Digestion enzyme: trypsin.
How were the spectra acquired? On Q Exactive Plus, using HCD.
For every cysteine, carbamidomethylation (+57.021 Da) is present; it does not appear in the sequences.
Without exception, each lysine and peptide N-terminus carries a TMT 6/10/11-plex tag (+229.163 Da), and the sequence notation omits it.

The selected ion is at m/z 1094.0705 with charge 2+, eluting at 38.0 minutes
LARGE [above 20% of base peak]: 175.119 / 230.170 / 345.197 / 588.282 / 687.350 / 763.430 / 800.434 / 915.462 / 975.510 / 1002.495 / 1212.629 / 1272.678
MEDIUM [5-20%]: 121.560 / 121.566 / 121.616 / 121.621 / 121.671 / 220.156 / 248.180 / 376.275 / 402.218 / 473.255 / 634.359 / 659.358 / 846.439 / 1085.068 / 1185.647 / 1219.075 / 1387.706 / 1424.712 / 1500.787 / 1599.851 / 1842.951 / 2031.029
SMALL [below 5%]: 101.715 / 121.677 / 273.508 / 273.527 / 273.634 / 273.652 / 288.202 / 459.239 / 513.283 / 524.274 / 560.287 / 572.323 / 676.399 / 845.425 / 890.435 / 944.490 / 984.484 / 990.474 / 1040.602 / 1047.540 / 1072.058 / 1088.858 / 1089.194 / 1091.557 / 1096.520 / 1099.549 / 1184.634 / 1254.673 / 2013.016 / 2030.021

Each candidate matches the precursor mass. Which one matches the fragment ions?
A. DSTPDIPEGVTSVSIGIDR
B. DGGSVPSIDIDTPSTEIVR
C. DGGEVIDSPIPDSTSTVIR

C, sequence DGGEVIDSPIPDSTSTVIR. Tally of matched b and y ions: 4 for A, 6 for B and 23 for C.

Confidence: high, 99%
Fragment assignments: b7 = 915.462, y12 = 1272.678, y7 = 763.430, b5 = 687.350, y9 = 975.510, b1 = 345.197, y1 = 175.119, b4 = 588.282, b6 = 800.434, b10 = 1212.629, b8 = 1002.495, whole tag = 230.170, y11 = 1185.647, parent-H2O++ = 1085.068, y13 = 1387.706, b12 = 1424.712, y14 = 1500.787, y18 = 1842.951, b2 = 402.218, a5 = 659.358, y15 = 1599.851, a4 = 560.287, b3 = 459.239, a10 = 1184.634, y6 = 676.399, y12-H2O = 1254.673, b8-H2O = 984.484, y2 = 288.202, b9 = 1099.549, b18 = 2013.016